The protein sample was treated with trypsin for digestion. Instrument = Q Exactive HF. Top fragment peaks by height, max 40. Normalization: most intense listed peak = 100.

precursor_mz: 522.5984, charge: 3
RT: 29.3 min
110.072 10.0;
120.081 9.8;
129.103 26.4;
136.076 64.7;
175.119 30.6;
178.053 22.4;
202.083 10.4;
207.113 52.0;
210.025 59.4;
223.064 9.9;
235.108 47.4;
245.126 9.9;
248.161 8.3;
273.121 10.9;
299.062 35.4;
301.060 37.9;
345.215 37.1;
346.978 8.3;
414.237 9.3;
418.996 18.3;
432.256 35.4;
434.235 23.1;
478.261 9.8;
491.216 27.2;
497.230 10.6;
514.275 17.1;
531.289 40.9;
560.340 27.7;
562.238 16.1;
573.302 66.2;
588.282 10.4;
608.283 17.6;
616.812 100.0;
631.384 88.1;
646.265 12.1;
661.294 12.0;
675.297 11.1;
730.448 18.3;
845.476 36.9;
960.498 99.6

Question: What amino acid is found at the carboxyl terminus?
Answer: Lysine [K].

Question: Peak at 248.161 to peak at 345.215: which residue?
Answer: The peaks are 97.054 apart, matching proline (P) with residue mass 97.053.

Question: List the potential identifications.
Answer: YAVSGGADDVAKSPTK, probability 99%

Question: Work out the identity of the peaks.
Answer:
ion	m/z
y_1-H2O	129.103
immonium Y	136.076
int. SGG	202.083
a_2	207.113
b_2	235.108
y_2	248.161
int. SGGA	273.121
y_3	345.215
y_4-H2O	414.237
y_5	560.340
y_12++	573.302
b_7-H2O	588.282
y_13++	616.812
y_6	631.384
y_7	730.448
y_8	845.476
y_9	960.498

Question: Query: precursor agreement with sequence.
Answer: m/z (calc) = 522.5984; error = 0.0 ppm.

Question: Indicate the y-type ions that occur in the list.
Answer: y2, y3, y5, y6, y7, y8, y9, y12 and y13.

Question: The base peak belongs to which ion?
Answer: The peak at m/z 616.812 is the ion y_13++, which here means the last 13 residues (SGGADDVAKSPTK), charge 2+.

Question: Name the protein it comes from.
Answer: C-CAP/cofactor C-like domain-containing protein (CHLRE_03g205750v5, A0A2K3DZ21), residues 14 to 29.